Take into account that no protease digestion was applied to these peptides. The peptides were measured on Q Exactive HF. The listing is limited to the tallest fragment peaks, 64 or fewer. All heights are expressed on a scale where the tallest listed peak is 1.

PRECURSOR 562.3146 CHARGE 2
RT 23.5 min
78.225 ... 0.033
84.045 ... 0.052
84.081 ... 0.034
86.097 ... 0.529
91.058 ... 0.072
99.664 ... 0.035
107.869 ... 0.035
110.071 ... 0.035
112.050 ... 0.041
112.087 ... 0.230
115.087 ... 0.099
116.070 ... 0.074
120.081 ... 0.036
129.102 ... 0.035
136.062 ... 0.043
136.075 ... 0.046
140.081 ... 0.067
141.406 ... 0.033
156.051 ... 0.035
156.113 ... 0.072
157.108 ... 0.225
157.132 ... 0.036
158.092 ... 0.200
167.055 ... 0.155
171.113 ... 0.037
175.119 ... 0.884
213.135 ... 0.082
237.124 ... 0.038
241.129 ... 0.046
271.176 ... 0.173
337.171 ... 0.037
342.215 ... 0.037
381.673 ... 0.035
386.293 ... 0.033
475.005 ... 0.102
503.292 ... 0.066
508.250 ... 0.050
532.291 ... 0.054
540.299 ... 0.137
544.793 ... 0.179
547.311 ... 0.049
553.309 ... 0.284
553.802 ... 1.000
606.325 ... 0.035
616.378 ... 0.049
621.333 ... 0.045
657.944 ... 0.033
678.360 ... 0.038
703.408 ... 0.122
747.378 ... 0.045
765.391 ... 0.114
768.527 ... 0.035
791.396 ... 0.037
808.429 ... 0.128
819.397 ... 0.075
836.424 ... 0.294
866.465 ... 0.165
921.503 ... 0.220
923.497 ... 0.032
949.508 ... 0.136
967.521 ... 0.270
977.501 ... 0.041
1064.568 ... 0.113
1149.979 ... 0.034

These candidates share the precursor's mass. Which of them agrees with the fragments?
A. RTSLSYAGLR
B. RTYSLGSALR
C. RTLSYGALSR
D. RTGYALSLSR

Answer: B
The number of matched b and y ions is 5 for A, 12 for B, 7 for C and 4 for D.

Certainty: 0.99
Identified fragments: 175.119 y1, 503.292 y5, 616.378 y6, 703.408 y7, 866.465 y8, 967.521 y9, 508.250 b4, 621.333 b5, 678.360 b6, 765.391 b7, 836.424 b8, 949.508 b9, 157.108 y1-18, 158.092 y1-17, 271.176 y2-17, 342.215 y3-17, 241.129 b2-17, 747.378 b7-18, 819.397 b8-17, 808.429 a8, 553.309 prec-18^2+, 553.802 prec-17^2+, 171.113 int(LG), 86.097 Imm-L/I, 112.087 Imm-R-17, 136.075 Imm-Y